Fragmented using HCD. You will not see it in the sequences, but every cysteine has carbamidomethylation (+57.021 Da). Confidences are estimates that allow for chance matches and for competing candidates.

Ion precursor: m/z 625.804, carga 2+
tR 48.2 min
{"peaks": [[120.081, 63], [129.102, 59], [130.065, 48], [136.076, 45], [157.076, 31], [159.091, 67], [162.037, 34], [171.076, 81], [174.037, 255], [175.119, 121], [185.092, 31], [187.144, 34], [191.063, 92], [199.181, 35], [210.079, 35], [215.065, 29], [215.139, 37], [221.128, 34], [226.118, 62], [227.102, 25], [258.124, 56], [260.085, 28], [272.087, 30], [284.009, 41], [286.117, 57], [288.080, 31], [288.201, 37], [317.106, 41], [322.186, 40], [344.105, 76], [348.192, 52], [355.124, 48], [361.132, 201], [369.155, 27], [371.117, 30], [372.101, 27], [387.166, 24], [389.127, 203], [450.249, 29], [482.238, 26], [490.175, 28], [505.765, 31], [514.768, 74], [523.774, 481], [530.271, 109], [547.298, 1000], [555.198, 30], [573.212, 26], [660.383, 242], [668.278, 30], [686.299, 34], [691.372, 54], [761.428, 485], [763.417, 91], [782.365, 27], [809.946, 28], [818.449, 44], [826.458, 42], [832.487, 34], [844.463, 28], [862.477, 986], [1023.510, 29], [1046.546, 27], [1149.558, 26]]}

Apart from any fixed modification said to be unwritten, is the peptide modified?
Yes (acetylation on the N-terminus).

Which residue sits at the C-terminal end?
Arginine, R.

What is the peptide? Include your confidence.
(+42.01)-CWTTLPQFR, 99%

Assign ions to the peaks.
immonium F: 120.081
immonium W: 159.091
y1: 175.119
TL-CO internal: 187.144
TL internal: 215.139
PQ internal: 226.118
y2: 322.186
a2: 361.132
b2-H2O: 371.117
b2: 389.127
y3: 450.249
b3: 490.175
y4-NH3: 530.271
y4: 547.298
b4-H2O: 573.212
y5: 660.383
b5-H2O: 686.299
y6: 761.428
y7-H2O: 844.463
y7: 862.477